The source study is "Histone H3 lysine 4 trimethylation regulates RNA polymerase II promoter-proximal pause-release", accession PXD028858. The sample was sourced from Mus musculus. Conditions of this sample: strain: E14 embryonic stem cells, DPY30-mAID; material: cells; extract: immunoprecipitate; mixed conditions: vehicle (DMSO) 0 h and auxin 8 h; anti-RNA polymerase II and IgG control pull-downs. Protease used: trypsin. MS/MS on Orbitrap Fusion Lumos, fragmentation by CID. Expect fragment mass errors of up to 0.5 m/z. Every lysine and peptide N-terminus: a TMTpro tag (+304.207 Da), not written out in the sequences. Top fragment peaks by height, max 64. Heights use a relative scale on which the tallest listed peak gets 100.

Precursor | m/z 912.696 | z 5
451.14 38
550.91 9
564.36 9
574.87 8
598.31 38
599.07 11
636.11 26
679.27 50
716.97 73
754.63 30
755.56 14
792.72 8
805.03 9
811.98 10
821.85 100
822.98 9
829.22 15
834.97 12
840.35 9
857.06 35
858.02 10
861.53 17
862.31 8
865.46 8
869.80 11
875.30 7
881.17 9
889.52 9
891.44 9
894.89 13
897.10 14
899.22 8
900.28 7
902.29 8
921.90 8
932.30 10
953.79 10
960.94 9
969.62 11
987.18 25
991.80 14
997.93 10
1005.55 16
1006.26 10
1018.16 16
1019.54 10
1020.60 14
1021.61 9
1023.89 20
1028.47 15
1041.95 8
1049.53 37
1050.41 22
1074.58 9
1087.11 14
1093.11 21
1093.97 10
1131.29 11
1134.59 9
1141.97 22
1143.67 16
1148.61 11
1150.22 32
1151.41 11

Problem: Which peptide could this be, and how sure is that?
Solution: KPPTFGDASVIALELLNSGYEFDEGSIIFNQFK
Probability correct: 99%

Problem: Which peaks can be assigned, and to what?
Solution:
451.14 → y1
598.31 → y2
840.35 → y4
550.91 → y6^2
679.27 → y9^2
875.30 → y12^2
1049.53 → y15^2
1093.11 → y16^2
1150.22 → y17^2
805.03 → b10^2
861.53 → b11^2
897.10 → b12^2
1018.16 → b14^2
1074.58 → b15^2
1131.29 → b16^2

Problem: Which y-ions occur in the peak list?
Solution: y1, y2, y4, y6, y9, y12, y15, y16 and y17.

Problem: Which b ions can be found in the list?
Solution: b10, b11, b12, b14, b15 and b16.

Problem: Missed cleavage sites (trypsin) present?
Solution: None.

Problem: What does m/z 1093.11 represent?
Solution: m/z 1093.11 is due to y16^2, that is, the last 16 residues (SGYEFDEGSIIFNQFK), charge 2+.